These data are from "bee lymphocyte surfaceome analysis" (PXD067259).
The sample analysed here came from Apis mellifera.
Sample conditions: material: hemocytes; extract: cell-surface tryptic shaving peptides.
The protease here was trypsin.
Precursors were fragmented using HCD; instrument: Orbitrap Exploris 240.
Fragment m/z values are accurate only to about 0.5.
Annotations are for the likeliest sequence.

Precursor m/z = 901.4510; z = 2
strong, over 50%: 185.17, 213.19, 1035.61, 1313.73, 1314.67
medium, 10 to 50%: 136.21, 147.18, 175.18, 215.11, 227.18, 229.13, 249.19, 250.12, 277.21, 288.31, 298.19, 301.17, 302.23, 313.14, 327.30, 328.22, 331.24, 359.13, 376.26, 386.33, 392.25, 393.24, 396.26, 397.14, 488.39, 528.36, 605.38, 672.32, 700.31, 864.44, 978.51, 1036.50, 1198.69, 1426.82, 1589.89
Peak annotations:
imm Y: 136.21
y1: 175.18
a2: 185.17
b2: 213.19
y2: 288.31
b3: 376.26
y5: 605.38
y8: 864.44
y9: 978.51
y10: 1035.61
y10 isotope: 1036.50
y11: 1198.69
y12: 1313.73
y12 isotope: 1314.67
y13: 1426.82
y14: 1589.89
Shortlist:
1. VIYIDYGNSATSTEIR 99%
PTMs: none | Chemical formula: C79H124N20O28 | Calculated mass: 1800.8894 Da | Bonds covered: 10 of 15 | Source protein: Maternal protein tudor (LOC100576747, A0A7M7MY05) | Location: 1965-1980 | Observed mass: 1800.887 Da | Order not shown by the fragments: V1-I2, S9-T11, S12-E14